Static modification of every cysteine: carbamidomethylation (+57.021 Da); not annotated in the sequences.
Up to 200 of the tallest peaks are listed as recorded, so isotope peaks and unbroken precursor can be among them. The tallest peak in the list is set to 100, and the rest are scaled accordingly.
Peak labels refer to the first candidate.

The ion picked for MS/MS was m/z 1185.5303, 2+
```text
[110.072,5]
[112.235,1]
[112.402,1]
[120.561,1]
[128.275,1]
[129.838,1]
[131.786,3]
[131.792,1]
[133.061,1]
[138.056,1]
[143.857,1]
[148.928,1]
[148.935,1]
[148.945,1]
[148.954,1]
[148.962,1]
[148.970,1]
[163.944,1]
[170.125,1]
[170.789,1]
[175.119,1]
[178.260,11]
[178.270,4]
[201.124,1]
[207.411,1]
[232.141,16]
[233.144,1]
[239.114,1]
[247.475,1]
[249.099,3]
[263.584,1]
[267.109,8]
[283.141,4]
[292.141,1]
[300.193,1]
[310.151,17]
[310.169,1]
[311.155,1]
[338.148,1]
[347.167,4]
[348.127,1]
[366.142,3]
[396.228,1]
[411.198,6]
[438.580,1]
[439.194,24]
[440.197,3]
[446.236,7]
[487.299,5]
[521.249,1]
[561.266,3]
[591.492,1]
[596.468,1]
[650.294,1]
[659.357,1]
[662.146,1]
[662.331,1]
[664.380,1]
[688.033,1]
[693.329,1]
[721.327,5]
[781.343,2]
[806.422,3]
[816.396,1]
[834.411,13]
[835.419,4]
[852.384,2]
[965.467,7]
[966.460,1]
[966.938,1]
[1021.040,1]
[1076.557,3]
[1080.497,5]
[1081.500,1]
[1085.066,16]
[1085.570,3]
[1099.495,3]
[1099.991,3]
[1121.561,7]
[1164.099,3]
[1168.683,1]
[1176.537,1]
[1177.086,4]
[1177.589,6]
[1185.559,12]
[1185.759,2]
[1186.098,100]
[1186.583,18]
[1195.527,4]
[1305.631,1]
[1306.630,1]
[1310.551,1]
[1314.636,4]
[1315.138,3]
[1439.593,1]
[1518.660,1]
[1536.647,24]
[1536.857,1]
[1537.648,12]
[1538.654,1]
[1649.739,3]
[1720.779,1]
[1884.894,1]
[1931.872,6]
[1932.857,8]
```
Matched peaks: y1 (175.119), y2 (232.141), y3 (347.167), y4 (446.236), y5 (561.266), y7 (781.343), y8 (852.384), y9 (965.467), y10 (1080.497), y11 (1195.527), y12 (1310.551), y13 (1439.593), y14 (1536.647), y15 (1649.739), y16 (1720.779), y18 (1931.872), y20^2+ (1099.495), b3 (310.151), b4 (439.194), b6 (650.294), b7 (721.327), b8 (834.411), b14 (1518.660), b3-H2O (292.141), b8-H2O (816.396), a4 (411.198), a7 (693.329), a8 (806.422), precursor-H2O^2+ (1176.537), int(HE-CO) (239.114), int(HE-H2O) (249.099), int(HE) (267.109), int(PNA) (283.141), int(AHE) (338.148), int(PNAL) (396.228), Imm-H (110.072), y2 13C (233.144), b3 13C (311.155), b4 13C (440.197), b8 13C (835.419), y10 13C (1081.500), y20^2+ 13C (1099.991), y14 13C (1537.648), y14 13C2 (1538.654)
Proposed peptide: TAHEPNALPEDDDLAGYDVN[+0.9840]GR
Reliability: 0.99
PTMs: deamidation on N20
Molecular formula: C99H148N28O40
Calculated monoisotopic mass: 2369.0408 Da
Share of listed intensity explained: 46%
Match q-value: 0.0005
Observed mass: 2369.046 Da

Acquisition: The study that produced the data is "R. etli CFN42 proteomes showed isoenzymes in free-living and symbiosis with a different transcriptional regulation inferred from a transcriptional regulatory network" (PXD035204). In terms of species, the sample is from Rhizobium etli CFN 42. Recorded for this sample: strain: CFN42; material: free-living cells; setting: free-living culture; time: 6 h growth; medium: minimal medium with ammonium chloride and succinate. Enzyme used for proteolysis: trypsin. Acquisition details: instrument LTQ, fragmentation HCD.